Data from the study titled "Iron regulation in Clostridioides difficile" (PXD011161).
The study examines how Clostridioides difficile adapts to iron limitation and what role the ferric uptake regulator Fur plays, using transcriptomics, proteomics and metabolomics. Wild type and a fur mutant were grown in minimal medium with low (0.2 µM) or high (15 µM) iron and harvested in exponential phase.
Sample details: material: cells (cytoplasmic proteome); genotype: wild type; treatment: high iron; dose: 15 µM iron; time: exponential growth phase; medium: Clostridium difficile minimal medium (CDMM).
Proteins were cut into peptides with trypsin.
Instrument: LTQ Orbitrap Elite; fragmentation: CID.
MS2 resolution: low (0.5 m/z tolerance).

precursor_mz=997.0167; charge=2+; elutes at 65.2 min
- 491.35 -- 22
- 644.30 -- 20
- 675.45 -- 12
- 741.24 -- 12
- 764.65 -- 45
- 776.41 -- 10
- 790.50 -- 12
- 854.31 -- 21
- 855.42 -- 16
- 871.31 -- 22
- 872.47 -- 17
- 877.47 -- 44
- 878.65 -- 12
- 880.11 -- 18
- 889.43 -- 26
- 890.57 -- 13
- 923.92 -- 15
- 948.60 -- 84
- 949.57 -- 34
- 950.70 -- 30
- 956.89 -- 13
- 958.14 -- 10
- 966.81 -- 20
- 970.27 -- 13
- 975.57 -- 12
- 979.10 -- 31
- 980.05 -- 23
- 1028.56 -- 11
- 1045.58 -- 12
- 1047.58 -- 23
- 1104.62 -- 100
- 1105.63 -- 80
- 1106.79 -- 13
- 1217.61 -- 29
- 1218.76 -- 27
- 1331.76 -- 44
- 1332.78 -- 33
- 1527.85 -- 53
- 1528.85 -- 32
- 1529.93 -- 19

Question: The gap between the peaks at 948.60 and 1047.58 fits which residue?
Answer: The step is 98.98; valine (V) has residue mass 99.07 and matches it.

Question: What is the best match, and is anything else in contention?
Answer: FSSGSPVNLGVASDAITSVGK - 99%

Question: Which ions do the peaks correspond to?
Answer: y5 = 491.35, y7 = 675.45, y8 = 790.50, y9 = 877.47, y10 = 948.60, y11 = 1047.58, y12 = 1104.62, y13 = 1217.61, y14 = 1331.76, y16 = 1527.85, y16^2 = 764.65, y19^2 = 880.11, b8 = 776.41, b9 = 889.43, b11 = 1045.58, b7-H2O = 644.30, b11-NH3 = 1028.56, y9 13C = 878.65, b9 13C = 890.57, y10 13C = 949.57, y12 13C = 1105.63, y13 13C = 1218.76, y14 13C = 1332.78, y16 13C = 1528.85

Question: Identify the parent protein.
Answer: Cell shape-determining protein MreC (mreC, A0AAX3GW41), residues 40 to 60; it is shared, with other genes numbering 1.

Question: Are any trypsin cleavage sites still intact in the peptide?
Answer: There are none.

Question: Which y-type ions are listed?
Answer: y5, y7, y8, y9, y10, y11, y12, y13, y14, y16 and y19.

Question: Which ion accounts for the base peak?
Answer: It is y12 at m/z 1104.62: the last 12 residues (GVASDAITSVGK), charge 1+.